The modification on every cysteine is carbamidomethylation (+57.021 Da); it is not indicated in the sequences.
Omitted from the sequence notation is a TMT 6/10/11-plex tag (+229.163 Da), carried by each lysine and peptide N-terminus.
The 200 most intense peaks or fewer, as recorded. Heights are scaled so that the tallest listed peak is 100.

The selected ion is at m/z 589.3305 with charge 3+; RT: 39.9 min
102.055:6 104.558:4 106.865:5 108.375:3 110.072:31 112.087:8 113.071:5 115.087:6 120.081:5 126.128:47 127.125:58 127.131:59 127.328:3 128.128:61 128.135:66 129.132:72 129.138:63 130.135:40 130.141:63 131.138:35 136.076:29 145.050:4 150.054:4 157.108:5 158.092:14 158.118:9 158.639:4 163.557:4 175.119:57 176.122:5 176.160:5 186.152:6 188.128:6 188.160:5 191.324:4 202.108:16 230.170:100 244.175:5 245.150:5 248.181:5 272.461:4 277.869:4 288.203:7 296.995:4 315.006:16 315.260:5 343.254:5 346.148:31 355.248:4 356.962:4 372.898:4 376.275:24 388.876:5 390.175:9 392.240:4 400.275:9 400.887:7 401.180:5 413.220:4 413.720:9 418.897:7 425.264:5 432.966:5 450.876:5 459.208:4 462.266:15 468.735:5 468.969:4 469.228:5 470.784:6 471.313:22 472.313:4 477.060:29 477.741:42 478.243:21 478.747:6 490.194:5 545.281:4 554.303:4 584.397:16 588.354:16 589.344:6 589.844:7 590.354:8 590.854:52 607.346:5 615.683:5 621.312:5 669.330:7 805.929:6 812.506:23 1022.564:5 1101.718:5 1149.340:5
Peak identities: 175.119 (y1 +R); 288.203 (y2 +L); 425.264 (y3 +H); 554.303 (y4 +E); 669.330 (y5 +D); 413.220 (y6^2+ +R); 477.741 (y7^2+ +E); 343.254 (b1 +L); 400.275 (b2 +G); 471.313 (b3 +A); 584.397 (b4 +L); 812.506 (b6 +LD); 157.108 (y1-H2O); 158.092 (y1-NH3); 468.735 (y7-H2O^2+); 469.228 (y7-NH3^2+); 315.260 (a1); 401.180 (int(DER)); 102.055 (Imm-E); 110.072 (Imm-H); 112.087 (Imm-R-NH3); 230.170 (intact tag); 126.128 (tag reporter); 127.125 (tag reporter); 127.131 (tag reporter); 128.128 (tag reporter); 128.135 (tag reporter); 129.132 (tag reporter); 129.138 (tag reporter); 130.135 (tag reporter); 130.141 (tag reporter); 131.138 (tag reporter); 176.122 (y1 13C); 472.313 (b3 13C); 478.243 (y7^2+ 13C); 478.747 (y7^2+ 13C2)
Possible identities:
  LGALLDERDEHLR (secure, 99%)
Formula: C73[13C]4H129N22[15N]O24
Calculated mass: 1764.9685 Da
Cleavages seen: 11 of 12
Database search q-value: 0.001
Taxon: Mus musculus
Observed mass: 1764.970 Da

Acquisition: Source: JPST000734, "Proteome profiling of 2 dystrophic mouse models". This sample is of Mus musculus origin. Sample details: strain: C57BL/6 background; material: tibialis anterior muscle; health: mixed: healthy and Duchenne muscular dystrophy models; multiplexed genotypes: wild type, mdx, mdx52 (3 mice each); fraction: IEF fraction 69. Enzymatic digestion was performed using trypsin. Acquisition details: instrument Q Exactive, fragmentation HCD.